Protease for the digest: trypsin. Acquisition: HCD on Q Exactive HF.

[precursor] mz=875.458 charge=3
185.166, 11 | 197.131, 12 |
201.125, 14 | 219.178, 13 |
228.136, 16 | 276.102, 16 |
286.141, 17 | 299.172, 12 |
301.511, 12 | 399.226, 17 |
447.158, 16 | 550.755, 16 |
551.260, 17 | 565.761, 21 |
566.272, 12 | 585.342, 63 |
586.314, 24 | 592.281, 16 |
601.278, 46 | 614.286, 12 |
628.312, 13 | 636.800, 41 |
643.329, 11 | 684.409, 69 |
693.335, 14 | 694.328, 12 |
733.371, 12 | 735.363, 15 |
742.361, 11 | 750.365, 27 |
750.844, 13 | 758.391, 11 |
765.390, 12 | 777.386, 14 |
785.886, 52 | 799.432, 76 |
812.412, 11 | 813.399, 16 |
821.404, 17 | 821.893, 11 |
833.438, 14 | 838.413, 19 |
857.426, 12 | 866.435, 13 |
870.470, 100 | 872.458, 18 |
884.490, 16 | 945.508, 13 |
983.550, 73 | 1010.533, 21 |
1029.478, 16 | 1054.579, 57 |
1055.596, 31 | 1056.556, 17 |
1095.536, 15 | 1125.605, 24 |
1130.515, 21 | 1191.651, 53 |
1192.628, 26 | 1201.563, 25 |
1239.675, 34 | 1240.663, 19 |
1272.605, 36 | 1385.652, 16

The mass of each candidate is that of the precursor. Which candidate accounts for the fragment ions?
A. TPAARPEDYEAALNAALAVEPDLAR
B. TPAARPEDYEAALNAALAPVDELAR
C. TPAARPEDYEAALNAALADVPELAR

TPAARPEDYEAALNAALADVPELAR, listed as C. A count of matched b and y ions gives 18 for A, 18 for B and 20 for C.

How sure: 99%
Ion assignments:
- internal VP, 197.131
- internal LN, 228.136
- internal ADV, 286.141
- internal ALN, 299.172
- internal LADV, 399.226
- b10^2, 565.761
- y5, 585.342
- b11-H2O^2, 592.281
- b11^2, 601.278
- b12^2, 636.800
- y6, 684.409
- b13^2, 693.335
- b14^2, 750.365
- b15^2, 785.886
- y7, 799.432
- b16^2, 821.404
- b8, 838.413
- y8, 870.470
- y9, 983.550
- y10, 1054.579
- y11, 1125.605
- b10, 1130.515
- b11, 1201.563
- y12, 1239.675
- b12, 1272.605
- b13, 1385.652